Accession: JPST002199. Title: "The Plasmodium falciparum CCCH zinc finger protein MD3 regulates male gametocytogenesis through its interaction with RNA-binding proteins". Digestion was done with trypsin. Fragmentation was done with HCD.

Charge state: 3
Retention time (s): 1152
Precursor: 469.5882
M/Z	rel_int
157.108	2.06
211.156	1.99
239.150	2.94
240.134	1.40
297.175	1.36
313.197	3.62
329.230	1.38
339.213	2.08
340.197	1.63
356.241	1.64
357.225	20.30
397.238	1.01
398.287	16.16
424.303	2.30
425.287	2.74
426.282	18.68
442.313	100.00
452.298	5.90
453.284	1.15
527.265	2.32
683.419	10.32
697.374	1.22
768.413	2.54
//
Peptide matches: {"EGKNPIAAVTHNR": 0.90}
Modified residues: none
Calculated mass: 1405.7426 Da
Error: +0.1 ppm
Share of listed intensity explained: 4%
Bond coverage: 3 of 12
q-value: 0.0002
Order not fixed by the main ion series: E1-I6, A8-V9, T10-R13
Fragment matches:
* 157.108 = y1-H2O
* 527.265 = y4
* 697.374 = y6
* 768.413 = y7